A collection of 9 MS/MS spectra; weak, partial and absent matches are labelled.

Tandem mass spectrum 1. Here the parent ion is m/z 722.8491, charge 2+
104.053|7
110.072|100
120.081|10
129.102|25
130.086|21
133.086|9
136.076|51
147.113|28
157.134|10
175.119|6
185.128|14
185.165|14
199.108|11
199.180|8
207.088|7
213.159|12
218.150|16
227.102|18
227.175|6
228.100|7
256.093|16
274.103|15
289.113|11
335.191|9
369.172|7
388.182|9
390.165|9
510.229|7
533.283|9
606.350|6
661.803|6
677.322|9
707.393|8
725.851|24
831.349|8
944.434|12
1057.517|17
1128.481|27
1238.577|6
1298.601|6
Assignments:
- 147.113: y1 +K
- 218.150: y2 +A
- 831.349: y7
- 944.434: y8 +L
- 1057.517: y9 +L
- 289.113: b3 +SSN
- 388.182: b4 +V
- 1128.481: b10
- 129.102: y1-H2O
- 130.086: y1-NH3
- 120.081: imm(F)
Proposed sequence: SSNVLLFDDDVAK and a sodium ion in place of a proton (+21.982 Da), position not fixed by the fragments
P(correct): 90%
Alternative assignments: none close
Neutral mass: 1443.684 Da

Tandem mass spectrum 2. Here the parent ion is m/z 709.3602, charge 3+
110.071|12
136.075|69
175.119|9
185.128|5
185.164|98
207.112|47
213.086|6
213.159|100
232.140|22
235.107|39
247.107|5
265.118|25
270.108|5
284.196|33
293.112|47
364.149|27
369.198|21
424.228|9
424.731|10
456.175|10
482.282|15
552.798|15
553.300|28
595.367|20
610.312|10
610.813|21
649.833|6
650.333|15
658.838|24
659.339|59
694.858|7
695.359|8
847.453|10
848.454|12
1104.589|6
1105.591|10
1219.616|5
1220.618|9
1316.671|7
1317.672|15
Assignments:
- 175.119: y1 +R
- 232.140: y2 +G
- 369.198: y3 +H
- 482.282: y4 +L
- 595.367: y5 +I
- 847.453: y7 +HD
- 424.228: y7(2+)
- 1104.589: y10 +GSL
- 552.798: y10(2+)
- 1219.616: y11 +N[Deamidated]
- 610.312: y11(2+)
- 1316.671: y12 +P
- 658.838: y12(2+)
- 213.159: b2 +VL
- 284.196: b3 +A
- 649.833: y12-H2O(2+)
- 185.164: a2
- 185.128: internal LA
- 207.112: internal AY-CO
- 213.086: internal PN[Deamidated]
- 235.107: internal AY
- 265.118: internal YE-CO
- 270.108: internal PN[Deamidated]G
- 293.112: internal YE
- 364.149: internal AYE
- 456.175: internal YEY
- 110.071: imm(H)
- 136.075: imm(Y)
Proposed sequence: VLAYEYAPN[Deamidated]GSLHDILHGR
P(correct): 99%
Alternative assignments: none close
Theoretical neutral mass: 2125.0593 Da
Backbone bonds with an ion: 11 of 18
Source protein: Receptor-like cytoplasmic kinase 1 (CARK1, Q9LUT0)
Neutral mass: 2125.059 Da

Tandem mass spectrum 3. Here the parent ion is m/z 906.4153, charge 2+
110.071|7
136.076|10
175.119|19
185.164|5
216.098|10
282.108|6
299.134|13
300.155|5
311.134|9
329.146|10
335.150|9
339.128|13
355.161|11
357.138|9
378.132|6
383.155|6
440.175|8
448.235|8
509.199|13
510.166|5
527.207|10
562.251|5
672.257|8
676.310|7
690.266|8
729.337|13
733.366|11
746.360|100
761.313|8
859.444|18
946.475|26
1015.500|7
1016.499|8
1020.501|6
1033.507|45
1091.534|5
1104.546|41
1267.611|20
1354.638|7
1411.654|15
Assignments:
- 175.119: y1 +R
- 335.150: y2 +C[Carbamidomethyl]
- 448.235: y3 +L
- 746.360: y6 +PSN
- 859.444: y7 +L
- 946.475: y8 +S
- 1033.507: y9 +S
- 1104.546: y10 +A
- 1267.611: y11 +Y
- 1354.638: y12 +S
- 1411.654: y13 +G
- 729.337: y6-NH3
- 1015.500: y9-H2O
- 282.108: b3-H2O
- 383.155: b4-H2O
- 440.175: b5-H2O
- 527.207: b6-H2O
- 690.266: b7-H2O
- 761.313: b8-H2O
- 299.134: internal PSN
- 357.138: internal N[Ammonia-loss]TTG
- 136.076: imm(Y)
- 1016.499: y9-H2O+i
Proposed sequence: TN[Ammonia-loss]TTGSYASSLPSNLC[Carbamidomethyl]R
P(correct): 35%
Alternative assignments: none close
Neutral mass: 1810.816 Da

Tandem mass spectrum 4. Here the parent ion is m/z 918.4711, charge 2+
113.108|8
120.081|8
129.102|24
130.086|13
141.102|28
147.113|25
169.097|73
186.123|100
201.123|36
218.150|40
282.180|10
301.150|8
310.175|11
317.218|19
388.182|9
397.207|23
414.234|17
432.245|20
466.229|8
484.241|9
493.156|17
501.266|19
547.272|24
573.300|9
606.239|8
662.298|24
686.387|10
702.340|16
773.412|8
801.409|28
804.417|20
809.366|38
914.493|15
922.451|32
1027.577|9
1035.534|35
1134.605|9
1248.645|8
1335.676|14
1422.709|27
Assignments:
- 147.113: y1 +K
- 218.150: y2 +A
- 317.218: y3 +V
- 432.245: y4 +D
- 547.272: y5 +D
- 662.298: y6 +D
- 809.366: y7 +F
- 922.451: y8 +L
- 1035.534: y9 +L
- 1134.605: y10 +V
- 1248.645: y11 +N
- 1335.676: y12 +S
- 1422.709: y13 +S
- 804.417: y14(2+) +K[Carbamidomethyl]
- 414.234: b3 +DIK[Carbamidomethyl]
- 501.266: b4 +S
- 702.340: b6 +SN
- 801.409: b7 +V
- 914.493: b8 +L
- 1027.577: b9 +L
- 129.102: y1-H2O
- 130.086: y1-NH3
- 397.207: b3-NH3
- 484.241: b4-NH3
- 201.123: a2
- 773.412: a7
- 301.150: internal SNV
- 388.182: internal SSNV
- 493.156: internal FDDD
- 120.081: imm(F)
Proposed sequence: DIK[Carbamidomethyl]SSNVLLFDDDVAK
P(correct): 70%
Alternative assignments: none close
Neutral mass: 1834.928 Da

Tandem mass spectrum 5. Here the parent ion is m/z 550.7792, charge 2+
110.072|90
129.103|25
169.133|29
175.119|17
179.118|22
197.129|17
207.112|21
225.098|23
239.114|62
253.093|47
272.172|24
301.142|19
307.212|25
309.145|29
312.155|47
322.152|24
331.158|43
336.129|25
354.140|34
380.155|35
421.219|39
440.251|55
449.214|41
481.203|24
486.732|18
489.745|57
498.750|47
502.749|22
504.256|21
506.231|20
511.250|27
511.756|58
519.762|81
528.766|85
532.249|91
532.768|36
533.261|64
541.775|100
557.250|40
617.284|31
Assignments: no assignments
Proposed sequence: no confident match
Neutral mass: 1099.544 Da

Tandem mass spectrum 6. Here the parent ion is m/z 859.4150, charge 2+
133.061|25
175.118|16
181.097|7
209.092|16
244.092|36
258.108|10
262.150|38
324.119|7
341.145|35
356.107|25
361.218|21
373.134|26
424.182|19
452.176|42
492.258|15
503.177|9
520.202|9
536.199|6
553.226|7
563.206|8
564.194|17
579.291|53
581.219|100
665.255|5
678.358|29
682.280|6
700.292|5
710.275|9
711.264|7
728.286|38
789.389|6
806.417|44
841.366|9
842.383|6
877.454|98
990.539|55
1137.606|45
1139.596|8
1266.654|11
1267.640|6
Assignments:
- 175.118: y1 +R
- 262.150: y2 +S
- 361.218: y3 +V
- 492.258: y4 +M
- 579.291: y5 +S
- 678.358: y6 +V
- 806.417: y7 +Q
- 877.454: y8 +A
- 990.539: y9 +L
- 1137.606: y10 +F
- 1266.654: y11 +E
- 341.145: b3 +QPD
- 452.176: b4 +Q[Ammonia-loss]
- 581.219: b5 +E
- 728.286: b6 +F
- 841.366: b7 +L
- 789.389: y7-NH3
- 209.092: b2-NH3
- 324.119: b3-NH3
- 563.206: b5-H2O
- 564.194: b5-NH3
- 710.275: b6-H2O
- 711.264: b6-NH3
- 424.182: a4
- 553.226: a5
- 700.292: a6
- 356.107: internal DQ[Ammonia-loss]E
- 503.177: internal DQ[Ammonia-loss]EF
Proposed sequence: QPDQ[Ammonia-loss]EFLAQVSMVSR
P(correct): 70%
Alternative assignments: none close
Neutral mass: 1716.815 Da

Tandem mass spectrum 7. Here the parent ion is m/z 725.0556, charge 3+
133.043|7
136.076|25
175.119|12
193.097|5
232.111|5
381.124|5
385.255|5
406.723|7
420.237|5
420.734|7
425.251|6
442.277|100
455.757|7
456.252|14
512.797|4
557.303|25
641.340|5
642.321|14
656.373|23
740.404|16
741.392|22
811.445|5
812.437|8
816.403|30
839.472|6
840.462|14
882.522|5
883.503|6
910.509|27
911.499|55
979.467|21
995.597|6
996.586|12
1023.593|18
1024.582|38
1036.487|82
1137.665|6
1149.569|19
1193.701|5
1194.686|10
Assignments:
- 175.119: y1 +R
- 385.255: y3 +PL
- 442.277: y4 +G
- 557.303: y5 +D
- 656.373: y6 +V
- 816.403: y7 +C[Carbamidomethyl]
- 979.467: y8 +Y
- 1036.487: y9 +G
- 1149.569: y10 +L
- 642.321: b5
- 741.392: b6 +V
- 840.462: b7 +V
- 420.734: b7(2+)
- 911.499: b8 +A
- 456.252: b8(2+)
- 1024.582: b9 +L
- 512.797: b9(2+)
- 1137.665: b10 +L
- 1194.686: b11 +G
- 425.251: y4-NH3
- 883.503: a8
- 996.586: a9
- 381.124: internal GYC[Carbamidomethyl]
- 133.043: imm(C(cam))
- 136.076: imm(Y)
Proposed sequence: LRQEN[Deamidated]VVALLGYC[Carbamidomethyl]VDGPLR
P(correct): 90%
Alternative assignments: LRQ[Deamidated]ENVVALLGYC[Carbamidomethyl]VDGPLR (5%)
Localization is not certain.
Theoretical neutral mass: 2172.1361 Da
Backbone bonds with an ion: 13 of 18
Neutral mass: 2172.145 Da

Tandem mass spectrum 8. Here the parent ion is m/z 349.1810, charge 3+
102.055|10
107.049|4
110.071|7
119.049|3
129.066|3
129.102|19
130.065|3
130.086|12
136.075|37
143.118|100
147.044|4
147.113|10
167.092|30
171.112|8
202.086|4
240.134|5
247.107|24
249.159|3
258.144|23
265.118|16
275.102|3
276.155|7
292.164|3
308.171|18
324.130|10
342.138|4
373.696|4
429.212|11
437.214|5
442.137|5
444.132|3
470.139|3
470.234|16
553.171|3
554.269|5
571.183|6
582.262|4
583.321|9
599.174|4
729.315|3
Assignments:
- 147.113: y1 +K
- 276.155: y2 +E
- 470.234: y3 +H[Carbamidomethyl]
- 583.321: y4 +L
- 292.164: y4(2+)
- 373.696: y5(2+) +Y
- 171.112: b2 +GL
- 129.102: y1-H2O
- 130.086: y1-NH3
- 258.144: y2-H2O
- 429.212: y6-H2O(2+)
- 143.118: a2
- 308.171: internal LH[Carbamidomethyl]
- 324.130: internal H[Carbamidomethyl]E
- 437.214: internal LH[Carbamidomethyl]E
- 102.055: imm(E)
- 110.071: imm(H)
- 136.075: imm(Y)
Proposed sequence: GLEYLH[Carbamidomethyl]EK
P(correct): 75%
Alternative assignments: none close
Neutral mass: 1044.521 Da

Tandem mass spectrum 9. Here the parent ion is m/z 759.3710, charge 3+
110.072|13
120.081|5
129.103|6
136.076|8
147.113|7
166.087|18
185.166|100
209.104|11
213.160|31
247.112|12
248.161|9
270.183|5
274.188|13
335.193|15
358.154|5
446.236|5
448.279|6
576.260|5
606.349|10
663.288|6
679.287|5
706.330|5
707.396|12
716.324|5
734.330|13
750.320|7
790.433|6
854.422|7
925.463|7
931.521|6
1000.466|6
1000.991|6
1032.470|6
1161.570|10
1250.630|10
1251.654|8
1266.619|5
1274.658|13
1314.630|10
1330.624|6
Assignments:
- 147.113: y1 +K
- 248.161: y2 +T
- 335.193: y3 +S
- 448.279: y4 +L
- 606.349: y6 +GT
- 707.396: y7 +T
- 1330.624: y12
- 1032.470: y19(2+)
- 213.160: b2 +VL
- 270.183: b3 +G
- 129.103: y1-H2O
- 185.166: a2
- 209.104: internal HA
- 358.154: internal GYH
- 110.072: imm(H)
- 120.081: imm(F)
- 136.076: imm(Y)
Proposed sequence: VLGTFGYHAPEYAM[Dioxidation]TGTLSTK
P(correct): 40%
Alternative assignments: none close
Neutral mass: 2275.091 Da

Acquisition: The biological material was derived from Arabidopsis thaliana. Recorded for this sample: material: immunoprecipitated protein; extract: immunoprecipitation, tryptic digest. The digestion used trypsin. Measured on Q Exactive HF (HCD).